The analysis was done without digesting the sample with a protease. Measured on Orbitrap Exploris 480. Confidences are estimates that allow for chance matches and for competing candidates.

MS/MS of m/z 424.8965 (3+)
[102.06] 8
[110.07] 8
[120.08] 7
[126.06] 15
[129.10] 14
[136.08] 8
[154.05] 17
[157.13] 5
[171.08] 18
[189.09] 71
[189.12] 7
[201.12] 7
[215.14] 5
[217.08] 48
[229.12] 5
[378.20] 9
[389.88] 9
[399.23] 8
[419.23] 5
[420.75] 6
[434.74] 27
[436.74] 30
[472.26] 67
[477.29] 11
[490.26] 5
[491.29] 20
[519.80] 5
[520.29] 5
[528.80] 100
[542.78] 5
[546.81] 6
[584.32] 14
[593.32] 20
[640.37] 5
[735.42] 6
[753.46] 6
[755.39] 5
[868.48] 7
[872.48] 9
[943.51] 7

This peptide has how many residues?
Residues: 11.

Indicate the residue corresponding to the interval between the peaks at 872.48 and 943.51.
Gap of 71.03 observed, consistent with residue mass 71.04 for alanine (A).

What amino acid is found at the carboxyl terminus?
G = glycine.

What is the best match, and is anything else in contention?
1. SEIAHRFKDLG | 0.99

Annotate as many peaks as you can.
102.06 imm E | 110.07 imm H | 120.08 imm F | 189.09 a2+ | 189.12 y2+ | 201.12 internal DL-CO | 217.08 b2+ | 229.12 internal DL | 436.74 y7++ | 472.26 y8++ | 519.80 y9-H2O++ | 520.29 y9-NH3++ | 528.80 y9++ | 542.78 b9++ | 584.32 y10-H2O++ | 593.32 y10++ | 735.42 y6+ | 872.48 y7+ | 943.51 y8+

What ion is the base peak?
What appears at m/z 528.80 is y9++, namely the last 9 residues (IAHRFKDLG), charge 2+.

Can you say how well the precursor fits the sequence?
The mass error is +4.3 ppm, as the calculated m/z is 424.8947.

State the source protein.
Albumin (ALB, P02769, Bos taurus), residues 29 to 39.